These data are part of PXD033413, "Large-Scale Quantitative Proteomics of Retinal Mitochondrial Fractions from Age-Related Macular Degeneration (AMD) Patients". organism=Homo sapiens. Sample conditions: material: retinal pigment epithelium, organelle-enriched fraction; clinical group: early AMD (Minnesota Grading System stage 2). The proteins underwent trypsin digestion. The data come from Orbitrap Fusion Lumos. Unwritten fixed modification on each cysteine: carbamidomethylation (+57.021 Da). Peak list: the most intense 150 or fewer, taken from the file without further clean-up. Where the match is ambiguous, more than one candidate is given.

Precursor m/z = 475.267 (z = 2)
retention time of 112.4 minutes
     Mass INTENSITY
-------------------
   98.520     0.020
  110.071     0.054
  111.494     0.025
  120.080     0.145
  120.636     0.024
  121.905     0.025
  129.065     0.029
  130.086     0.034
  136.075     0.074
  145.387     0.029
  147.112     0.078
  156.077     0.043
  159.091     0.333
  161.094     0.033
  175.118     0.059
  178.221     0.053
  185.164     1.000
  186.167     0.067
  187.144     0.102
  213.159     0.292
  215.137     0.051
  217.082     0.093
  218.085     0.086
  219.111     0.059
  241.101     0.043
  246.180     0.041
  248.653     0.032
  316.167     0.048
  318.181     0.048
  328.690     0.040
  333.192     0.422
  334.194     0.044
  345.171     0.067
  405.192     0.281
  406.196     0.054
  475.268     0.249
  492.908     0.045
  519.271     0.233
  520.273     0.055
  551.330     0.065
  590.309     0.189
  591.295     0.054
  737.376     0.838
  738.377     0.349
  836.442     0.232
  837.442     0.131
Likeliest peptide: IVFAWWK
Confidence in the match: high
PTMs: none; Molecular formula: C51H68N10O8; Cleavages seen: 6 of 6; Protein match: RUS family member 1 (RUSF1, Q96GQ5); Residues: 147-153; Species: Homo sapiens; Observed mass: 948.519 Da
Fragment assignments:
m/z 120.080: imm. F
m/z 130.086: y1-NH3
m/z 147.112: y1
m/z 159.091: imm. W
m/z 185.164: a2
m/z 186.167: a2 M+1
m/z 213.159: b2
m/z 219.111: FA internal
m/z 316.167: y2-NH3
m/z 318.181: VFA internal
m/z 333.192: y2
m/z 334.194: y2 M+1
m/z 405.192: FAW internal
m/z 406.196: FAW internal M+1
m/z 475.268: precursor²⁺
m/z 519.271: y3
m/z 520.273: y3 M+1
m/z 590.309: y4
m/z 737.376: y5
m/z 738.377: y5 M+1
m/z 836.442: y6
m/z 837.442: y6 M+1